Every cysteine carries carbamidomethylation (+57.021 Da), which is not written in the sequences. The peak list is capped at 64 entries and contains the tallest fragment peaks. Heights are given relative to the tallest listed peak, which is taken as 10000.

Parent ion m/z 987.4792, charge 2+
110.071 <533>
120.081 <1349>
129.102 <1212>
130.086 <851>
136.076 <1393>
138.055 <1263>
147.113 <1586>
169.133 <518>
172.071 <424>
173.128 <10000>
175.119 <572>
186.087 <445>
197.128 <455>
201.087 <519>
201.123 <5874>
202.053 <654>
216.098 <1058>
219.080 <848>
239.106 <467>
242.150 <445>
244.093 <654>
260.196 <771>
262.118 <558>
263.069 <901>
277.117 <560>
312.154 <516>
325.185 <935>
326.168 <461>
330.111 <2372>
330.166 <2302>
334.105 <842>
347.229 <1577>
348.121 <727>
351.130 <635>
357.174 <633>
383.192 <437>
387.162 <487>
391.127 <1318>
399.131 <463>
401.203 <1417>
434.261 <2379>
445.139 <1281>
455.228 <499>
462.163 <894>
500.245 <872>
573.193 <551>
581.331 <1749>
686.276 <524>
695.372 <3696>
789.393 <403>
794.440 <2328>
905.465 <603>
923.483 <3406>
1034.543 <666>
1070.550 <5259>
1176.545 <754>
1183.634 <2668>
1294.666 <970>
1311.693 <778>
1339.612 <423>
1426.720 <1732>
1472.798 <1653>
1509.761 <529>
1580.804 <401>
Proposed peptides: {"SIEAM[Oxidation]DQLFEVNFSSLK": "99%"}
Chemical formula: C87H136N20O30S; Precursor mass error: -0.7 ppm; Share of listed intensity explained: 79%; Backbone bonds with an ion: 15 of 16; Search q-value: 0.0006
What each peak is: 147.113 [y1+ +K] | 260.196 [y2+ +L] | 347.229 [y3+ +S] | 434.261 [y4+ +S] | 581.331 [y5+ +F] | 695.372 [y6+ +N] | 794.440 [y7+ +V] | 923.483 [y8+ +E] | 1070.550 [y9+ +F] | 1183.634 [y10+ +L] | 1311.693 [y11+ +Q] | 1426.720 [y12+ +D] | 201.123 [b2+ +SI] | 330.166 [b3+ +E] | 401.203 [b4+ +A] | 129.102 [y1-H2O+] | 130.086 [y1-NH3+] | 905.465 [y8-H2O+] | 1294.666 [y11-NH3+] | 1509.761 [y13-CH4SO+] | 312.154 [b3-H2O+] | 383.192 [b4-H2O+] | 173.128 [a2+] | 201.087 [int EA] | 216.098 [int DQ-CO] | 219.080 [int AM[Oxidation]] | 242.150 [int QL] | 244.093 [int DQ] | 262.118 [int NF] | 263.069 [int M[Oxidation]D] | 277.117 [int FE] | 330.111 [int EAM[Oxidation]-H2O] | 334.105 [int AM[Oxidation]D] | 348.121 [int EAM[Oxidation]] | 357.174 [int DQL] | 391.127 [int M[Oxidation]DQ] | 462.163 [int AM[Oxidation]DQ] | 120.081 [imm F]

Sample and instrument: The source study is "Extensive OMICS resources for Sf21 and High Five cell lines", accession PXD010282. Species in the dataset: Spodoptera frugiperda and Trichoplusia ni. The sample: strain: Sf21; material: cells; extract: tryptic peptides, high pH reversed-phase prefractionated; method: MaxQuant Andromeda peak list, HCD FTMS. The sample was digested using trypsin. Charge deconvolution was applied to those fragments whose charge was readable.